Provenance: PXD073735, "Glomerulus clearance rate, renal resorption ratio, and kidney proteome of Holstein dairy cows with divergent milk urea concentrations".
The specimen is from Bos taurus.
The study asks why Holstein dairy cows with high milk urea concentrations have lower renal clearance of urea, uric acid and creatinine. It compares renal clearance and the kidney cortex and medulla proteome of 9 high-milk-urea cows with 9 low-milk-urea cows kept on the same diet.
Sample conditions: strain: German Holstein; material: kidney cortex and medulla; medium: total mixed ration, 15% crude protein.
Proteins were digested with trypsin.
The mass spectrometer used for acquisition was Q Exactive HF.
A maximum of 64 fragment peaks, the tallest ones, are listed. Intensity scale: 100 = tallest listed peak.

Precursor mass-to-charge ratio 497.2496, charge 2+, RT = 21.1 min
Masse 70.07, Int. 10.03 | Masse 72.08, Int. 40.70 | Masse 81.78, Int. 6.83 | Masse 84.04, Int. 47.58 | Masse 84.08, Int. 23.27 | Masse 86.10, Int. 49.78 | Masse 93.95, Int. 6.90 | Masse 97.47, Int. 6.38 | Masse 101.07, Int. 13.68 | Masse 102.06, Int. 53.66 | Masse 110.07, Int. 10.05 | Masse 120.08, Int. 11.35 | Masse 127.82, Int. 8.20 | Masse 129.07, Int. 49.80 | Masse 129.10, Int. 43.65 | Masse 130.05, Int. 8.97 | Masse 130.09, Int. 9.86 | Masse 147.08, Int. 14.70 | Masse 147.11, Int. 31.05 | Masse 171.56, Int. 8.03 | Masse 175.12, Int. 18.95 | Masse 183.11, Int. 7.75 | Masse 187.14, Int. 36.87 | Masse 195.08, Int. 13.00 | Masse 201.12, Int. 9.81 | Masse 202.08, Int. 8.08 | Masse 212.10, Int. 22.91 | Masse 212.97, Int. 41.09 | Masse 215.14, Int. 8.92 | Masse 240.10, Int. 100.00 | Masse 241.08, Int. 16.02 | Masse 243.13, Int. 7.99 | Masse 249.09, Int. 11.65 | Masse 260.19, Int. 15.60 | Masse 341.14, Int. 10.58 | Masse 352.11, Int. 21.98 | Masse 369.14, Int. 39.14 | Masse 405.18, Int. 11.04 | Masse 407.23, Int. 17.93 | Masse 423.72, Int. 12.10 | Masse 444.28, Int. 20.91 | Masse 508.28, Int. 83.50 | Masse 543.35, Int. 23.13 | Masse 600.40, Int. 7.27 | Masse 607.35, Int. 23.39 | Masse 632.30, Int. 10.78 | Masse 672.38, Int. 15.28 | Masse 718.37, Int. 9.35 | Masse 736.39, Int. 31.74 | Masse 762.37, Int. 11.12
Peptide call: EQEVTM(ox)LK
Estimated probability: 99%
Precursor error: -0.2 ppm
Intensity explained: 66%
Bond coverage: 6 of 7
Protein: Myosin-11 (MYH11, A0A3Q1LWN6)
Residues: 1180-1187
Measured neutral mass: 992.485 Da
Marked peaks:
mz,ion
147.11,y1
260.19,y2
407.23,y3
508.28,y4
607.35,y5
736.39,y6
129.10,y1-H2O
130.09,y1-NH3
444.28,y4-CH4SO
543.35,y5-CH4SO
718.37,y6-H2O
423.72,y7-H2O²⁺
240.10,b2-H2O
241.08,b2-NH3
369.14,b3-H2O
102.06,a1
183.11,internal VT-H2O
201.12,internal VT
249.09,internal TM(ox)
72.08,immonium V
84.04,immonium E-H2O
84.08,immonium K-NH3
86.10,immonium L/I
101.07,immonium Q